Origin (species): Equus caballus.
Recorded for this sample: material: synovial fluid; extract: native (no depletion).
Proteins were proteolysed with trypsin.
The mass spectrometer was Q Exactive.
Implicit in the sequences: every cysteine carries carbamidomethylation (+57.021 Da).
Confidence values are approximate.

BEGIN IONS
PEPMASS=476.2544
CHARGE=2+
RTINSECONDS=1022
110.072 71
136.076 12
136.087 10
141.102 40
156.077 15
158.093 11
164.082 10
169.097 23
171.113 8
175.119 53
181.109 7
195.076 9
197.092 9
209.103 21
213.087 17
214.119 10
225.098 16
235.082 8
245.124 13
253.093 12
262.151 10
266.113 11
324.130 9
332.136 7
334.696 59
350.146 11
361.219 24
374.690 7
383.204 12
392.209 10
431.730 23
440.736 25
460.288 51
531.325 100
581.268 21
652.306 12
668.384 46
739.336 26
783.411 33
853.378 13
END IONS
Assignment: APN(+0.98)HAVVSR [99%]
Mods: deamidation on N3 | Precursor error: +0.9 ppm | Share of listed intensity explained: 81% | Bond coverage: 8 of 8 | Order not shown by the fragments: none
Fragment matches: 175.119 -> y1, 262.151 -> y2, 361.219 -> y3, 460.288 -> y4, 531.325 -> y5, 668.384 -> y6, 334.696 -> y6^2, 783.411 -> y7, 392.209 -> y7^2, 440.736 -> y8^2, 169.097 -> b2, 158.093 -> y1-NH3, 245.124 -> y2-NH3, 383.204 -> y7-H2O^2, 431.730 -> y8-H2O^2, 266.113 -> b3-H2O, 141.102 -> a2, 171.113 -> int. AV, 181.109 -> int. HA-CO, 209.103 -> int. HA, 213.087 -> int. PN(+0.98), 225.098 -> int. N(+0.98)H-CO, 253.093 -> int. N(+0.98)H, 324.130 -> int. N(+0.98)HA, 350.146 -> int. PN(+0.98)H, 110.072 -> imm H